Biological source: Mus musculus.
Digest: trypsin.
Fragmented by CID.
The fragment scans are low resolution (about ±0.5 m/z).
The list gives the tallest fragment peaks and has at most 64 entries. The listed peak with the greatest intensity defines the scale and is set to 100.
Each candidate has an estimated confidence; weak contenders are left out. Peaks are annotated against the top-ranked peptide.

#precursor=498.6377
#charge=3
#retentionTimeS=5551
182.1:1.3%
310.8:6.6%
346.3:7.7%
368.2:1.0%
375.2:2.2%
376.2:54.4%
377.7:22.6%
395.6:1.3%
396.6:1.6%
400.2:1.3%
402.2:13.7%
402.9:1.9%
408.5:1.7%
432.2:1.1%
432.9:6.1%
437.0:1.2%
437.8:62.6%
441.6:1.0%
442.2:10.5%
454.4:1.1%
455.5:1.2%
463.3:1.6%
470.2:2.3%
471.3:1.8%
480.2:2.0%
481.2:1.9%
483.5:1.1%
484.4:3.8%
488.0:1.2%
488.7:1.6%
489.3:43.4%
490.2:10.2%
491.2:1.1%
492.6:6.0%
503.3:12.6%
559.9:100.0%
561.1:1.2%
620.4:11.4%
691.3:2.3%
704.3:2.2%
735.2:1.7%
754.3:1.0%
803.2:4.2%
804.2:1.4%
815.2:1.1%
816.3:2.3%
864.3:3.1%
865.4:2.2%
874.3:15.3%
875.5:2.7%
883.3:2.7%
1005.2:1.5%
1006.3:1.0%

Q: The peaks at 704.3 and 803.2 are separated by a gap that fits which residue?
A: Between the peaks lies a gap of 98.9, matching valine (V), for which the residue mass is 99.1.

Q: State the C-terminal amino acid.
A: It is lysine (K).

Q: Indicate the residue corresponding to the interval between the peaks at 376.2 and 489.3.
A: The distance between the peaks is 113.1, which fits the residue mass of leucine or isoleucine (L/I), 113.1.

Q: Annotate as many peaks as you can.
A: 376.2: y1, 489.3: y2, 620.4: y3, 310.8: y3 2+, 691.3: y4, 346.3: y4 2+, 704.3: b4, 803.2: b5, 402.2: b5 2+, 874.3: b6, 437.8: b6 2+, 503.3: b7 2+, 559.9: b8 2+, 442.2: b2-H2O, 492.6: precursor-H2O 3+, 490.2: y2 isotope, 804.2: b5 isotope, 875.5: b6 isotope

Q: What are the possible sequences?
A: [TMT6plex]-VMPFVAMIK[TMT6plex] - near certain

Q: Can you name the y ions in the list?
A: y1, y2, y3 and y4.

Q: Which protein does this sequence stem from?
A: Leucine--tRNA ligase, cytoplasmic (Lars1, Q8BMJ2), residues 991 to 999.

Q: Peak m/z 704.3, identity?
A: m/z 704.3 is due to b4, that is, the first 4 residues (VMPF), charge 1+.

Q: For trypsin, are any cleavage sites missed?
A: It has none.